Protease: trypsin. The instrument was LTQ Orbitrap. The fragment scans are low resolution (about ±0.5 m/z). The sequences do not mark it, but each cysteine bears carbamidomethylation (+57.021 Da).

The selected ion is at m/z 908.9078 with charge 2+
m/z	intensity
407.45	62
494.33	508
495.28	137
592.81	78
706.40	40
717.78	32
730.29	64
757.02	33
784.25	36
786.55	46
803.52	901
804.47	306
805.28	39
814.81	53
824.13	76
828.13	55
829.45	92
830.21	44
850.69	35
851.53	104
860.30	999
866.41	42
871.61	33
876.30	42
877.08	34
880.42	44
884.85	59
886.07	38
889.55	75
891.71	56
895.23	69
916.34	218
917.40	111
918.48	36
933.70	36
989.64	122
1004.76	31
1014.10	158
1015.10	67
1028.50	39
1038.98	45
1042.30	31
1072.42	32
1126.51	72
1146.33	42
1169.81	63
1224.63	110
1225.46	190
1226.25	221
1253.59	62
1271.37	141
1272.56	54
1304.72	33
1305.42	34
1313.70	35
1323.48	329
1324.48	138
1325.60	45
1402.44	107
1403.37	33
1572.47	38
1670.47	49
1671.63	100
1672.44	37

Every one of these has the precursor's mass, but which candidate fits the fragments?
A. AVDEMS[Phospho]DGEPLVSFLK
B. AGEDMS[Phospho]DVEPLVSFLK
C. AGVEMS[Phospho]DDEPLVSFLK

Chosen: A (AVDEMS[Phospho]DGEPLVSFLK). The matched b and y ions number 14 for A, 12 for B and 9 for C.

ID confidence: 0.99
Marked peaks: 407.45 y3; 494.33 y4; 706.40 y6; 803.52 y7; 989.64 y9; 1271.37 y11; 1402.44 y12; 828.13 b7; 1014.10 b9; 1224.63 b11; 1323.48 b12; 786.55 y7-NH3; 1253.59 y11-H2O; 1304.72 y12-H3PO4; 730.29 b7-H3PO4; 916.34 b9-H3PO4; 1126.51 b11-H3PO4; 1225.46 b12-H3PO4; 1305.42 b12-H2O; 860.30 precursor-H3PO4^2; 495.28 y4 isotope; 804.47 y7 isotope; 917.40 b9-H3PO4 isotope; 1015.10 b9 isotope; 1272.56 y11 isotope; 1324.48 b12 isotope; 1403.37 y12 isotope